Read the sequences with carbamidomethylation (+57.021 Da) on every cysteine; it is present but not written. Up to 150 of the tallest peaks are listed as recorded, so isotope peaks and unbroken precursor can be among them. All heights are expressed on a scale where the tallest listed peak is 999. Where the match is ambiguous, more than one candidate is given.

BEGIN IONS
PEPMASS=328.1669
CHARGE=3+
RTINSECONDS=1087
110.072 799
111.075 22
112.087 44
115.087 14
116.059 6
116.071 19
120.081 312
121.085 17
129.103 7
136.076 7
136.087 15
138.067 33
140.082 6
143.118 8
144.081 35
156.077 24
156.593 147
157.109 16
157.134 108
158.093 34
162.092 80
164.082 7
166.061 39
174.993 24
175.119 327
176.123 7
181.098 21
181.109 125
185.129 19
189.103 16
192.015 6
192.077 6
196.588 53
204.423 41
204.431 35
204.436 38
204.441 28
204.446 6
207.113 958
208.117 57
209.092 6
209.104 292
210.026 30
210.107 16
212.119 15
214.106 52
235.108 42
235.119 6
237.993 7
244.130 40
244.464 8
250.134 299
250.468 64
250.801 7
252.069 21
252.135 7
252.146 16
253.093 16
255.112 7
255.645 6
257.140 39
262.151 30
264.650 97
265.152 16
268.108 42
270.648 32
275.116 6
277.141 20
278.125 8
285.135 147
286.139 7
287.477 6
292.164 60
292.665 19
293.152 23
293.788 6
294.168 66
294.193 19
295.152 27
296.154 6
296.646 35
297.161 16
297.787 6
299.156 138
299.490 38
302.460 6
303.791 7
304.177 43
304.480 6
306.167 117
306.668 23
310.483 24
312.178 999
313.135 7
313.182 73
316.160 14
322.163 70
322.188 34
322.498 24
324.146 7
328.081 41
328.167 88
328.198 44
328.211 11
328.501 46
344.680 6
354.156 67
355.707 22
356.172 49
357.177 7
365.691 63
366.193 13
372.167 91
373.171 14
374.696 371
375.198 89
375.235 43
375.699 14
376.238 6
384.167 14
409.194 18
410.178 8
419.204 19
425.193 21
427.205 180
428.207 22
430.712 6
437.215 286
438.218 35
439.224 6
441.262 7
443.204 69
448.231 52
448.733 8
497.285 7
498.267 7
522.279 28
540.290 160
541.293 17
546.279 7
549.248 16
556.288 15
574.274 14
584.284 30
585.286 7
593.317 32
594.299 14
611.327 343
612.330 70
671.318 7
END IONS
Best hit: SFHAIDHR [firm]
Chemical formula: C43H63N15O12
Monoisotopic mass: 981.4781 Da
Error: +0.8 ppm
Matched intensity: 84%
Protein: Zinc finger and BTB domain-containing protein 38 (ZBTB38, Q8NAP3)
Measured neutral mass: 981.479 Da
Order not shown by the fragments: none
Annotated peaks:
- 110.072: immonium H
- 111.075: immonium H isotope
- 112.087: immonium R-NH3
- 120.081: immonium F
- 121.085: immonium F isotope
- 156.593: y2++
- 157.109: y1-H2O
- 157.134: int AI-CO
- 158.093: y1-NH3
- 175.119: y1
- 176.123: y1 isotope
- 181.109: int HA-CO
- 185.129: int AI
- 204.446: y5+++
- 207.113: a2
- 208.117: a2 isotope
- 209.104: int HA
- 210.107: int HA isotope
- 214.106: y3++
- 235.108: b2
- 250.134: y6+++
- 250.468: y6+++ isotope
- 250.801: y6+++ 2nd isotope
- 253.093: int DH
- 257.140: int FH-CO
- 270.648: y4++
- 285.135: int FH
- 286.139: int FH isotope
- 294.168: y2-H2O
- 295.152: y2-NH3
- 296.154: y2-NH3 isotope
- 297.161: y5-H2O++
- 299.156: y7+++
- 299.490: y7+++ isotope
- 306.167: y5++
- 306.668: y5++ isotope
- 312.178: y2
- 313.182: y2 isotope
- 322.163: precursor-H2O+++
- 322.188: int HAI
- 322.498: precursor-H2O+++ isotope
- 328.167: precursor+++
- 328.501: precursor+++ isotope
- 354.156: b3-H2O
- 356.172: int FHA
- 357.177: int FHA isotope
- 365.691: y6-H2O++
- 366.193: y6-H2O++ isotope
- 372.167: b3
- 373.171: b3 isotope
- 374.696: y6++
- 375.198: y6++ isotope
- 375.699: y6++ 2nd isotope
- 409.194: y3-H2O
- 410.178: y3-NH3
- 425.193: b4-H2O
- 427.205: y3
- 428.207: y3 isotope
- 437.215: int HAID
- 438.218: int HAID isotope
- 439.224: int HAID 2nd isotope
- 443.204: b4
- 448.231: y7++
- 448.733: y7++ isotope
- 522.279: y4-H2O
- 540.290: y4
- 541.293: y4 isotope
- 556.288: b5
- 593.317: y5-H2O
- 594.299: y5-NH3
- 611.327: y5
- 612.330: y5 isotope
- 671.318: b6

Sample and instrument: Sample source (organism): Homo sapiens. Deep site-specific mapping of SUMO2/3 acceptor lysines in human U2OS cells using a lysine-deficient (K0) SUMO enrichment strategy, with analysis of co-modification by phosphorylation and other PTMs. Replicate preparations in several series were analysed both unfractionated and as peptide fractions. The protein sample was treated with trypsin for digestion. Ions fragmented via HCD.